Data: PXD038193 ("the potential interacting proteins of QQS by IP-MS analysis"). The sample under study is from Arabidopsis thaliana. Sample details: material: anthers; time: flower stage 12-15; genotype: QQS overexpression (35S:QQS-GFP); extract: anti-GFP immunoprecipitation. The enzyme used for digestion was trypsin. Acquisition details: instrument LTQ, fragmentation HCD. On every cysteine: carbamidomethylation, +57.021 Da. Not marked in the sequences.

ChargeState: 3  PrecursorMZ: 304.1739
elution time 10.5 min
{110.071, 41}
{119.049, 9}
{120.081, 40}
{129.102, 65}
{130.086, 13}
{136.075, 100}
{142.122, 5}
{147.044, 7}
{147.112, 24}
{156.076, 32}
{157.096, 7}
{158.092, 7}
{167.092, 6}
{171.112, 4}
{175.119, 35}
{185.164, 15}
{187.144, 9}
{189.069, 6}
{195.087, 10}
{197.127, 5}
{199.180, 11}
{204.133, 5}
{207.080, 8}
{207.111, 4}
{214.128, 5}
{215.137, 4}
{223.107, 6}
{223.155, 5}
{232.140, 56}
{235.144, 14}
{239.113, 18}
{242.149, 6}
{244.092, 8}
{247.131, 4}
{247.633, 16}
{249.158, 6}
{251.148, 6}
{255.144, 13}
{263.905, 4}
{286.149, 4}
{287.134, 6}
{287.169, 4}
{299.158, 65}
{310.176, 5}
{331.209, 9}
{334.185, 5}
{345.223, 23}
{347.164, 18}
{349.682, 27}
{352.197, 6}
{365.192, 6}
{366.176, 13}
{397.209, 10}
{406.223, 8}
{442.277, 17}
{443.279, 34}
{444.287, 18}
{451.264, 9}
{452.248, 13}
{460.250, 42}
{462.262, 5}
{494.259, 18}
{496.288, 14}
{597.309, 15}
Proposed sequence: VLTHLDGR
ID confidence: 99%
Chemical formula: C39H67N13O12
Observed mass: 909.500 Da
Termini: one end was not made by the enzyme
Order not shown by the fragments: none
Assigned peaks: H immonium 110.071, y1-NH3 158.092, y1 175.119, a2 185.164, y2-H2O 214.128, y2 232.140, y5++ 299.158, int(LTH-H2O) 334.185, y3 347.164, y6++ 349.682, int(LTH) 352.197, int(HLD) 366.176, y7++ 406.223, b4 451.264, y4 460.250, y5 597.309